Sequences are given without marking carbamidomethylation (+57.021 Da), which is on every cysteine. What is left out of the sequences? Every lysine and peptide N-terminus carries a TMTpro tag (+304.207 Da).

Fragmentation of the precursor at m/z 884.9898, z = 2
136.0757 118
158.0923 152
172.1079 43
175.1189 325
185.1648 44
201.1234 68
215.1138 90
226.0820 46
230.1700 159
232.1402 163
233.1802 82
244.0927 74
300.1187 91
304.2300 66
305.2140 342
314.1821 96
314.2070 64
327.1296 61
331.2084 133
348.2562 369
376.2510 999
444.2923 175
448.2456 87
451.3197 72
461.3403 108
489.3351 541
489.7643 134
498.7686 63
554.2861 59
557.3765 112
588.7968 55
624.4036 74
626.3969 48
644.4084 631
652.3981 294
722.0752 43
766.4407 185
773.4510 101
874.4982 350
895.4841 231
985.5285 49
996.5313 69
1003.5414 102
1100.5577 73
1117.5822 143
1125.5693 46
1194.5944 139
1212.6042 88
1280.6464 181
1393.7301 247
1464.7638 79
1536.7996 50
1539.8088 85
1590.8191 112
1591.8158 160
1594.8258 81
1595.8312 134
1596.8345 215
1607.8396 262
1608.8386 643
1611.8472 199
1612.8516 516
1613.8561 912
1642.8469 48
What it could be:
1) ALYNETESLLVGR (firm)
Molecular formula: C72[13C]7H130N18[15N]2O25; Calculated mass: 1767.9692 Da; Bonds covered: 12 of 12; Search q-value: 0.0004; Neutral mass: 1767.965 Da; Order not shown by the fragments: none
Marked peaks: 376.2510 (b1), 644.4084 (y6), 489.3351 (b2), 348.2562 (a1), 874.4982 (y8), 305.2140 (intact tag), 175.1189 (y1), 652.3981 (b3), 1393.7301 (y12), 895.4841 (b5), 766.4407 (b4), 1280.6464 (y11), 444.2923 (y4), 232.1402 (y2), 158.0923 (y1-NH3), 1117.5822 (y10), 1194.5944 (b8-H2O), 331.2084 (y3), 136.0757 (Y immonium), 557.3765 (y5), 461.3403 (a2), 1003.5414 (y9), 773.4510 (y7), 314.1821 (y3-NH3), 215.1138 (y2-NH3), 1212.6042 (b8), 624.4036 (a3), 244.0927 (int. NE), 1100.5577 (y10-NH3), 996.5313 (b6), 201.1234 (int. SL), 314.2070 (int. SLL), 985.5285 (y9-H2O), 626.3969 (y6-H2O), 1125.5693 (b7), 226.0820 (int. NE-H2O)

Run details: The sample is from Rattus norvegicus. Sample conditions: material: whole brain. The digest was prepared with trypsin. MS2 spectra: HCD, acquired on Orbitrap Fusion.